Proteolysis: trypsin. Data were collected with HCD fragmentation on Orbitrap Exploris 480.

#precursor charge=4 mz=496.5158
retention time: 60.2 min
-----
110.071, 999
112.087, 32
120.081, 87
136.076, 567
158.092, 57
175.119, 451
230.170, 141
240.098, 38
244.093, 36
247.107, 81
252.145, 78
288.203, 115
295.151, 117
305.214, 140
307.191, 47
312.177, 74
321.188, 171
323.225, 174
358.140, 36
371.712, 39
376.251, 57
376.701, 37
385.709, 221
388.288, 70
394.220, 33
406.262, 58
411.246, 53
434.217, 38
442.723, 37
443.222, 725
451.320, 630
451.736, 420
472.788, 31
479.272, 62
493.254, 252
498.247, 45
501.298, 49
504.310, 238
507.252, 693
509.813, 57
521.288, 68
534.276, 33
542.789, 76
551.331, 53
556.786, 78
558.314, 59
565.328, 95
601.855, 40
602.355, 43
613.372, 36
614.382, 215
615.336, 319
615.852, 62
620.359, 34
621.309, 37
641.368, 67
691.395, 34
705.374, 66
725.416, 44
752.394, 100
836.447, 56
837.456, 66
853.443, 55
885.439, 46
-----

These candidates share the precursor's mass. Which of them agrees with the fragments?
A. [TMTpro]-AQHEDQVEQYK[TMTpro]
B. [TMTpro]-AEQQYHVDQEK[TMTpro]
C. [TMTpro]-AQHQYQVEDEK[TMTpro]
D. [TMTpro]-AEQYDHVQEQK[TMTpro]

A fits best.

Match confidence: 99%
Fragment matches: 110.071 (imm(H)), 136.076 (imm(Y)), 244.093 (internal DQ), 305.214 (cleaved tag), 321.188 (b3²⁺), 376.251 (b1), 376.701 (b4-H2O²⁺), 385.709 (b4²⁺), 434.217 (b5-H2O²⁺), 443.222 (b5²⁺), 451.320 (y1), 498.247 (b6-H2O²⁺), 504.310 (b2), 507.252 (b6²⁺), 556.786 (b7²⁺), 613.372 (a3), 614.382 (y2), 621.309 (b8²⁺), 641.368 (b3), 725.416 (y3-NH3), 752.394 (b4-H2O), 885.439 (b5)